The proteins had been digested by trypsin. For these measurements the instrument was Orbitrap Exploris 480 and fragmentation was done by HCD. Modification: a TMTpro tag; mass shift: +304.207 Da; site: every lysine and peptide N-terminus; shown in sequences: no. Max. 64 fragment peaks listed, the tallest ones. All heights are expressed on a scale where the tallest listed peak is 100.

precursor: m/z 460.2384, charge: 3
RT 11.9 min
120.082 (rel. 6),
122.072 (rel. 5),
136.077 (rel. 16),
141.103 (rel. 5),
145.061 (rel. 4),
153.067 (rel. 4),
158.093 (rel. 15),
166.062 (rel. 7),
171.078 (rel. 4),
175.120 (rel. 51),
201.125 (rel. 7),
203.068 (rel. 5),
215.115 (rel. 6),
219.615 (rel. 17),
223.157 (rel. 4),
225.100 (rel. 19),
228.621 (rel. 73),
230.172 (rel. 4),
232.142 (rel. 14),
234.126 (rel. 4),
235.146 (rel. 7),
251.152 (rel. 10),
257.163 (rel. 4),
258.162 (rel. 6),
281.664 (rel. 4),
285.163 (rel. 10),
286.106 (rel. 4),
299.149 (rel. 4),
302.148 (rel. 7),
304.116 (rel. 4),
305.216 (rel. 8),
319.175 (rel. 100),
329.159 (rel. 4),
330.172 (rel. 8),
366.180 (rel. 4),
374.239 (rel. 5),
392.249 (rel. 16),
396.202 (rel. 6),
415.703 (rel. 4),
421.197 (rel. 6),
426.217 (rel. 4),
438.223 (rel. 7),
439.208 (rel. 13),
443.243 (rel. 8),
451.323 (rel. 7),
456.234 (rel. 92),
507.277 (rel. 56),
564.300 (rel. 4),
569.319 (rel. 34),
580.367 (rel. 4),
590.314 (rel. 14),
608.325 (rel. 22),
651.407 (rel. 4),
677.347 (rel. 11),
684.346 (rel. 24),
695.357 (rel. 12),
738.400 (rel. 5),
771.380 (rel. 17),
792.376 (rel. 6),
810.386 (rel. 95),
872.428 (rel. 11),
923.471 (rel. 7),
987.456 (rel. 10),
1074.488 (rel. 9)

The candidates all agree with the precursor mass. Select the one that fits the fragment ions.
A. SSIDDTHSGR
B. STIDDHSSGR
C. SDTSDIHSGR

Select C (SDTSDIHSGR). A count of matched b and y ions gives 8 for A, 5 for B and 17 for C.

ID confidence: very strong
Fragment assignments:
ion	m/z
internal SG	145.061
y1-NH3+	158.093
y1+	175.120
internal SD	203.068
y2-NH3+	215.115
y4-H2O++	219.615
internal IH-CO	223.157
internal HS	225.100
y4++	228.621
y2+	232.142
internal IH	251.152
y5++	285.163
internal DTS-H2O	286.106
y3-NH3+	302.148
internal DTS	304.116
intact tag	305.216
y3+	319.175
internal DIH	366.180
b1+	392.249
y4-H2O+	438.223
y4-NH3+	439.208
y4+	456.234
b2+	507.277
y5+	569.319
b3-H2O+	590.314
b3+	608.325
b4-H2O+	677.347
y6+	684.346
b4+	695.357
y7+	771.380
b5-H2O+	792.376
b5+	810.386
y8+	872.428
b6+	923.471
y9+	987.456